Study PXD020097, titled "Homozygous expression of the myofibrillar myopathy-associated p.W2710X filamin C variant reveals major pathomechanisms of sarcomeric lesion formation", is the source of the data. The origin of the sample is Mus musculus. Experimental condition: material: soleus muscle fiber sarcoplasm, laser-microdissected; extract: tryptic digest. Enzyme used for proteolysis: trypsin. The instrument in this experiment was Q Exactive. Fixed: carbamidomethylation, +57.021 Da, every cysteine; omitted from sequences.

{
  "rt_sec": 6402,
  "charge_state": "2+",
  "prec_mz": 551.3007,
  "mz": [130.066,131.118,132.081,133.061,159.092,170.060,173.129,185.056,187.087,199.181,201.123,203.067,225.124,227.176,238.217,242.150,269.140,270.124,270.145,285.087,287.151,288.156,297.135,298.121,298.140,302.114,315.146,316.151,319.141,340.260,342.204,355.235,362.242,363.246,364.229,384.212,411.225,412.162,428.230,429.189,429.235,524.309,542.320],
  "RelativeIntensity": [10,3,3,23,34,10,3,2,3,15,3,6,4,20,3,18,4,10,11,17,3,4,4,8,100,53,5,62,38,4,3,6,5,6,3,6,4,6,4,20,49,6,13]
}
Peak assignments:
| m/z | ion |
|---|---|
| 133.06 | y1 |
| 319.14 | y2 |
| 203.07 | b2 |
| 316.15 | b3 |
| 429.24 | b4 |
| 542.32 | b5 |
| 302.11 | y2-NH3 |
| 429.19 | y3-H2O |
| 185.06 | b2-H2O |
| 298.14 | b3-H2O |
| 411.23 | b4-H2O |
| 524.31 | b5-H2O |
| 288.16 | a3 |
| 173.13 | int SL-CO |
| 199.18 | int LL-CO |
| 201.12 | int SL |
| 227.18 | int LL |
| 242.15 | int IQ |
| 287.15 | int QW-CO |
| 315.15 | int QW |
| 340.26 | int LLI |
| 355.24 | int IIQ |
| 428.23 | int IQW |
| 159.09 | imm W |
Call: DSLLIIQWN
Match probability: 99%
Other contenders: none
Modified residues: none | Calculated mass: 1100.5866 Da | Species: Mus musculus | Measured neutral mass: 1100.587 Da | Stretches of unproven order: D1-S2, I6-Q7